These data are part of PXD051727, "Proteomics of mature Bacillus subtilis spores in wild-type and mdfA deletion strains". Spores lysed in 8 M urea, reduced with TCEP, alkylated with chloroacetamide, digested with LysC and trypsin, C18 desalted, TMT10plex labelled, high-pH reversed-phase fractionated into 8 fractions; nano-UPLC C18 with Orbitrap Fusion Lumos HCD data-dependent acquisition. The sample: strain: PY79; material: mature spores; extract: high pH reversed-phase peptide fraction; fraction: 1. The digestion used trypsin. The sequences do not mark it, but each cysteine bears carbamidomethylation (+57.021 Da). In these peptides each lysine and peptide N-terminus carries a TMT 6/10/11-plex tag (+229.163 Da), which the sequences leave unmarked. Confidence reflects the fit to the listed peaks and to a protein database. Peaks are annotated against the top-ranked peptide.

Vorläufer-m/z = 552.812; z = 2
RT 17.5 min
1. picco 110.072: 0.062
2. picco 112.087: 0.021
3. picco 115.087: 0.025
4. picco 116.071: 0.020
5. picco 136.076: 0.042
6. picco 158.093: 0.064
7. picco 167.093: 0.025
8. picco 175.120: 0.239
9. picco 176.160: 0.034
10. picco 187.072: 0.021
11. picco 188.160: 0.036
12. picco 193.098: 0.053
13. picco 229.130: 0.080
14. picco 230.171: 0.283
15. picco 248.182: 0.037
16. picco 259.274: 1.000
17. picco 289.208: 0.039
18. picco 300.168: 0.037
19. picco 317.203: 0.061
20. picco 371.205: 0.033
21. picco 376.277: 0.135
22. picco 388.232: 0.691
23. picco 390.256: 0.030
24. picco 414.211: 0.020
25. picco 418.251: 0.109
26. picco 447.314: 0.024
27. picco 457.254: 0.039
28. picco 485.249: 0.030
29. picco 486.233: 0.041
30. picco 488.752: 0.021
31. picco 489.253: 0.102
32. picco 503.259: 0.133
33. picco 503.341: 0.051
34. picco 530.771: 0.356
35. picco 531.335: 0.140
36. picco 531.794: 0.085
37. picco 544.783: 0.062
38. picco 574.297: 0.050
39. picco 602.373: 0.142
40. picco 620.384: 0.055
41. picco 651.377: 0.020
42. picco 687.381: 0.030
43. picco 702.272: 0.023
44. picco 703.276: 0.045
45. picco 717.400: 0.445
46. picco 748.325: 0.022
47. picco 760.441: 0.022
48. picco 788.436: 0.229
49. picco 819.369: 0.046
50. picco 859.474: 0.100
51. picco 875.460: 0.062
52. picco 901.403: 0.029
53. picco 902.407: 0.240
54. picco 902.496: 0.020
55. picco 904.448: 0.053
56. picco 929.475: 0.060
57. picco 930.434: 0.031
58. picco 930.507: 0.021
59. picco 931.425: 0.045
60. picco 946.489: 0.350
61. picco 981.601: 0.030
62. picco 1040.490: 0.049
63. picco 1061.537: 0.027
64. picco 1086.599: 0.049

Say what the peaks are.
175.12 → y1+ +R
388.23 → y4+ +AAA
503.26 → y5+ +N[Deamidated]
574.30 → y6+ +A
687.38 → y7+ +I
317.20 → b1+ +S
418.25 → b2+ +T
531.34 → b3+ +I
602.37 → b4+ +A
717.40 → b5+ +N[Deamidated]
788.44 → b6+ +A
859.47 → b7+ +A
930.51 → b8+ +A
158.09 → y1-NH3+
229.13 → y2-NH3+
300.17 → y3-NH3+
371.21 → y4-NH3+
486.23 → y5-NH3+
289.21 → a1+
390.26 → a2+
503.34 → a3+
760.44 → a6+
187.07 → int AN[Deamidated]
112.09 → immonium R-NH3
230.17 → cleaved tag

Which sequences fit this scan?
STIAN[Deamidated]AAAR
Posterior probability: 99%
Other contenders: none close

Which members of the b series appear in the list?
b1, b2, b3, b4, b5, b6, b7 and b8.

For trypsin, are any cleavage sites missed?
None present.

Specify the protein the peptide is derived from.
Probable adenylyl-sulfate kinase (cysC, O34577), residues 40 to 48.